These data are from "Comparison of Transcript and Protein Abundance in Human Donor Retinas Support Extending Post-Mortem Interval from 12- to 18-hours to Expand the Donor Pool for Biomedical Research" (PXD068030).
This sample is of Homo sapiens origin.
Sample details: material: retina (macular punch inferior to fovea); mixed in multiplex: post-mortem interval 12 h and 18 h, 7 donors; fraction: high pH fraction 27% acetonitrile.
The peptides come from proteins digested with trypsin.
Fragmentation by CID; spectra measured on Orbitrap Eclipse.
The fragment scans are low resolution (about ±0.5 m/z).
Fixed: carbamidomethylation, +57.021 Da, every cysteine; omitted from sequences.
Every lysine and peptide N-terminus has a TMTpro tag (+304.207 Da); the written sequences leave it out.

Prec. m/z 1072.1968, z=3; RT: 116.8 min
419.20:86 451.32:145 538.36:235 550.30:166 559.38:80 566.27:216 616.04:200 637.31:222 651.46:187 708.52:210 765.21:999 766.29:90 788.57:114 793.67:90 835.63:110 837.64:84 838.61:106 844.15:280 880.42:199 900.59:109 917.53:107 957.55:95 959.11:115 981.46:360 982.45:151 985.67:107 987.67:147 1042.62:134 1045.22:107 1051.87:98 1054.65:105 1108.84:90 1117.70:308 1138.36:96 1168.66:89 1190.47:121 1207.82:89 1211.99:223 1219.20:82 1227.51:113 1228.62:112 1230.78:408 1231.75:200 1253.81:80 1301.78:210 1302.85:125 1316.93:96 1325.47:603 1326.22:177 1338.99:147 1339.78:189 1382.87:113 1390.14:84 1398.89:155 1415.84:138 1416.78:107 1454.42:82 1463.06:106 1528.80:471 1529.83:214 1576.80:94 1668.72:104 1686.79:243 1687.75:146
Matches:
1) LQELESLIANLGTGDEM[Oxidation]VTDQAFEDR	0.99
Calculated mass: 3213.5672 Da; Error: +0.4 ppm; Matched intensity: 51%; Bonds covered: 13 of 25; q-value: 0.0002; Precursor neutral mass: 3213.569 Da; Residues whose order the peaks leave open: L1-L4, S6-L7, G12-E16, M17-V18, D20-Q21, E24-R26
Peak annotations:
419.20 86 y3
451.32 145 unassigned
538.36 235 unassigned
550.30 166 unassigned
559.38 80 b7²⁺
566.27 216 y4
616.04 200 unassigned
637.31 222 y5
651.46 187 unassigned
708.52 210 unassigned
765.21 999 unassigned
766.29 90 unassigned
788.57 114 b4
793.67 90 unassigned
835.63 110 unassigned
837.64 84 unassigned
838.61 106 unassigned
844.15 280 b13²⁺ or y15²⁺
880.42 199 y7
900.59 109 y16²⁺
917.53 107 b5
957.55 95 y17²⁺
959.11 115 unassigned
981.46 360 y8
982.45 151 y8 isotope
985.67 107 b16-H2O²⁺
987.67 147 unassigned
1042.62 134 unassigned
1045.22 107 unassigned
1051.87 98 unassigned
1054.65 105 unassigned
1108.84 90 b18-H2O²⁺
1117.70 308 b7 or b18²⁺
1138.36 96 unassigned
1168.66 89 unassigned
1190.47 121 unassigned
1207.82 89 unassigned
1211.99 223 unassigned
1219.20 82 unassigned
1227.51 113 y10
1228.62 112 unassigned
1230.78 408 b8
1231.75 200 b8 isotope
1253.81 80 unassigned
1301.78 210 b9
1302.85 125 b9 isotope
1316.93 96 unassigned
1325.47 603 b22²⁺
1326.22 177 unassigned
1338.99 147 unassigned
1339.78 189 unassigned
1382.87 113 unassigned
1390.14 84 unassigned
1398.89 155 b23²⁺ or b10-NH3
1415.84 138 b10
1416.78 107 b10 isotope
1454.42 82 b24-H2O²⁺
1463.06 106 unassigned
1528.80 471 b11 or y13
1529.83 214 unassigned
1576.80 94 unassigned
1668.72 104 y15-H2O
1686.79 243 y15
1687.75 146 y15 isotope